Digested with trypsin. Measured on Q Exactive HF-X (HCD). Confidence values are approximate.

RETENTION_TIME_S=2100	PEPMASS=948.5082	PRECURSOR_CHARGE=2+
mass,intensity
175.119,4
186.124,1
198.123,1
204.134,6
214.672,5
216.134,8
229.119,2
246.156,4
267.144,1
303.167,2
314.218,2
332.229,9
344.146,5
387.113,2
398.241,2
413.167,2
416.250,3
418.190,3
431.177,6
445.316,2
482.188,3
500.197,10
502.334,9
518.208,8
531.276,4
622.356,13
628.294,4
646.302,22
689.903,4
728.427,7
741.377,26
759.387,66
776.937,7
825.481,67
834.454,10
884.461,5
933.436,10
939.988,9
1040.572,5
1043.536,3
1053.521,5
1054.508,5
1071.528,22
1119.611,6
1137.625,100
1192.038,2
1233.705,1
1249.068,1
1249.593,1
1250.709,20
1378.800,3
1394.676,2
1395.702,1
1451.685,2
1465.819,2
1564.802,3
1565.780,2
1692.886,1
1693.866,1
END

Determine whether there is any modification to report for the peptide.
Nope.

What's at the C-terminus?
It is lysine (K).

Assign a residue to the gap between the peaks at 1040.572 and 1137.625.
The residue matching the gap of 97.053 is proline (P), residue mass 97.053.

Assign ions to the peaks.
mz,ion
204.134,y2
332.229,y3
445.316,y4
502.334,y5
728.427,y7
825.481,y8
1040.572,y10
1137.625,y11
1250.709,y12
1378.800,y13
689.903,y13^2
776.937,y15^2
834.454,y16^2
229.119,b2
344.146,b3
431.177,b4
518.208,b5
646.302,b6
759.387,b7
1071.528,b10
1394.676,b13
1451.685,b14
1692.886,b16
186.124,y2-H2O
314.218,y3-H2O
1119.611,y11-H2O
413.167,b4-H2O
500.197,b5-H2O
628.294,b6-H2O
741.377,b7-H2O
1053.521,b10-H2O
1054.508,b10-NH3
1043.536,a10
939.988,precursor-NH3^2
198.123,int SK-H2O
216.134,int SK
303.167,int SSK
416.250,int SSKL
418.190,int DSSK
622.356,int PPEGLK

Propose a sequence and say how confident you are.
LDDSSKLPSQPPEGLKGK, very high, 99%

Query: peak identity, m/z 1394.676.
That peak, m/z 1394.676, is b13: the first 13 residues (LDDSSKLPSQPPE), charge 1+.